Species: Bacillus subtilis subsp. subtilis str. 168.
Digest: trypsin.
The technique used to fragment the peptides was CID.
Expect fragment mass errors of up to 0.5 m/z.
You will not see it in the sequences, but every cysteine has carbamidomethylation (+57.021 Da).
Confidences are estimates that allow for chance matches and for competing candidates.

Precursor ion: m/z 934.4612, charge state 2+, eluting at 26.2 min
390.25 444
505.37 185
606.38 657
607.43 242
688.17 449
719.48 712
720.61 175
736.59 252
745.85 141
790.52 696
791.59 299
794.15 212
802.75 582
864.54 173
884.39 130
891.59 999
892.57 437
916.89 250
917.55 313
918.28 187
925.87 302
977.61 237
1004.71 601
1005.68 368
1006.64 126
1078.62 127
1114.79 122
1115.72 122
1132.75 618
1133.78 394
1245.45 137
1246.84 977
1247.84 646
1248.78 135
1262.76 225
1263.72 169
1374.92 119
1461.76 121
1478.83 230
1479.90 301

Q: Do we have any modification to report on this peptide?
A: None to report.

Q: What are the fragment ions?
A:
ion	m/z
y4+	390.25
y5+ +D	505.37
y6+ +T	606.38
y7+ +I	719.48
y8+ +A	790.52
y9+ +T	891.59
y10+ +L	1004.71
y11+ +Q	1132.75
y12+ +N	1246.84
y13+ +K	1374.92
y13++	688.17
y14++ +D	745.85
y15++ +N	802.75
y16++ +Y	884.39
b7+	864.54
b8+ +L	977.61
b9+ +T	1078.62
b11+ +AI	1262.76
b13+ +TD	1478.83
y11-H2O+	1114.79
b13-NH3+	1461.76
b6+ or y14-H2O++	736.59
parent-H2O++	925.87
y6+ isotope	607.43
y7+ isotope	720.61
y8+ isotope	791.59
y9+ isotope	892.57
y10+ isotope	1005.68
y11+ isotope	1133.78
y12+ isotope	1247.84
b11+ isotope	1263.72

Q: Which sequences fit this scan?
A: TYNDKNQLTAITDASGR
Probability: 99%

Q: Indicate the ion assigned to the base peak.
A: Assignment for m/z 891.59: y9+, i.e. the last 9 residues (TAITDASGR), charge 1+.

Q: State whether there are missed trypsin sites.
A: Cleavage did not occur after K5; the total is 1.

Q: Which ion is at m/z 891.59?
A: For m/z 891.59, the assignment is y9+: the last 9 residues (TAITDASGR), charge 1+.

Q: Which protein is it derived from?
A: tRNA nuclease WapA (wapA, Q07833), residues 1031 to 1047.